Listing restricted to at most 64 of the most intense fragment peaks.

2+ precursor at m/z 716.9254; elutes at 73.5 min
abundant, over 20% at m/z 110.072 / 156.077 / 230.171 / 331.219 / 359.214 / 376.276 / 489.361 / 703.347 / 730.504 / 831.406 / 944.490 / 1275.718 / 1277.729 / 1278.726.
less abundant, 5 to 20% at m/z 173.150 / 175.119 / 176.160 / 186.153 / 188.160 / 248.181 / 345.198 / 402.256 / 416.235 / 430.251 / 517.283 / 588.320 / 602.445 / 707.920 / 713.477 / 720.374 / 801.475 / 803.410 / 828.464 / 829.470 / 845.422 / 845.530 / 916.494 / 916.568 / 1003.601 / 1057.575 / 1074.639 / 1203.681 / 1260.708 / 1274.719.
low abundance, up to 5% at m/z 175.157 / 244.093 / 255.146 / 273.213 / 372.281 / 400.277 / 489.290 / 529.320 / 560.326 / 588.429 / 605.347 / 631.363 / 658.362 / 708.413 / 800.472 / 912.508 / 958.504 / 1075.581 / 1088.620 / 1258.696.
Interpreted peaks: 376.276 is y1, 489.361 is y2, 602.445 is y3, 730.504 is y4, 845.530 is y5, 916.568 is y6, 1003.601 is y7, 1074.639 is y8, 359.214 is b1, 430.251 is b2, 517.283 is b3, 588.320 is b4, 703.347 is b5, 831.406 is b6, 944.490 is b7, 1057.575 is b8, 713.477 is y4-NH3, 331.219 is a1, 402.256 is a2, 489.290 is a3, 560.326 is a4, 803.410 is a6, 916.494 is a7, 707.920 is precursor-H2O(2+), 708.413 is precursor-NH3(2+), 244.093 is internal-DQ, 230.171 is intact tag
What it could be:
* (+229.16)-EASADQILK(+229.16)	99%
Modified residues: a TMT 6/10/11-plex tag on the N-terminus and a TMT 6/10/11-plex tag on K9 | Elemental formula: C57[13C]8H111N13[15N]2O20 | Calculated mass: 1431.8339 Da | Precursor error: +1.6 ppm | Share of listed intensity explained: 63% | Backbone bonds with an ion: 8 of 8 | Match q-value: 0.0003 | Taxon: Saccharomyces cerevisiae | Measured neutral mass: 1431.836 Da | Order taken from the database: none

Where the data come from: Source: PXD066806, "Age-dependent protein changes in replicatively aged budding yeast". The specimen is from Saccharomyces cerevisiae. Sample details: strain: BY4743 (diploid); material: isolated nuclei. Peptides were generated by digestion with trypsin. Data were collected on Q Exactive.